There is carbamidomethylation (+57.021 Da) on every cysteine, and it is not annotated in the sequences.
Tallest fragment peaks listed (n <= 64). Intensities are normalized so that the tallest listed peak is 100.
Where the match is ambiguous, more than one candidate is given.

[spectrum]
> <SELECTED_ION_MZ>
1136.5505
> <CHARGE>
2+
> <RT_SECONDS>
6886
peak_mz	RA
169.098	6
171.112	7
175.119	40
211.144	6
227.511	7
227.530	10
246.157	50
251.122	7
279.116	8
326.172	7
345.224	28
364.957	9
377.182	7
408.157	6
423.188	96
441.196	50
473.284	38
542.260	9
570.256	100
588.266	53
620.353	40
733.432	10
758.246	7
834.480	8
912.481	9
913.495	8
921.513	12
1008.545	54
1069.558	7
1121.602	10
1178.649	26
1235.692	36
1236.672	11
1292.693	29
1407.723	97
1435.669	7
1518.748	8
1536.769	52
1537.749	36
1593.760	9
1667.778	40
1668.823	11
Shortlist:
1) QDLTFMEN(+0.98)GGGLSSTLFQVAR (0.99)
Molecular formula: C98H154N26O34S
Theoretical neutral mass: 2271.0841 Da
Mass error: +1.0 ppm
Explained intensity: 65%
Bonds covered: 15 of 20
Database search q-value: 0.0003
From protein: Dipeptidyl-peptidase (MXAN_3774, Q1D5W7)
Protein's organism: Myxococcus xanthus
Order not fixed by the main ion series: Q1-F5, G11-L12
Peaks accounted for: int GL (171.112); y1 (175.119); y2 (246.157); int FM-CO (251.122); int FM (279.116); y3 (345.224); int FME (408.157); b4-NH3 (441.196); y4 (473.284); b5-NH3 (588.266); y5 (620.353); y6 (733.432); y7 (834.480); y8 (921.513); y9 (1008.545); y11 (1178.649); y12 (1235.692); y13 (1292.693); y14 (1407.723); y15-H2O (1518.748); y15 (1536.769); y16 (1667.778)

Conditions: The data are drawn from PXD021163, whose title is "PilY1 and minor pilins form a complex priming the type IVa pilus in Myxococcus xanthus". The analysed material came from Myxococcus xanthus DK 1622. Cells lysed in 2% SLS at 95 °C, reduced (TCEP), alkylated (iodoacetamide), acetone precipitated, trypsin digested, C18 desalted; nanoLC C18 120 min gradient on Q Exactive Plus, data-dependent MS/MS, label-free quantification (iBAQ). Digestion was done with trypsin.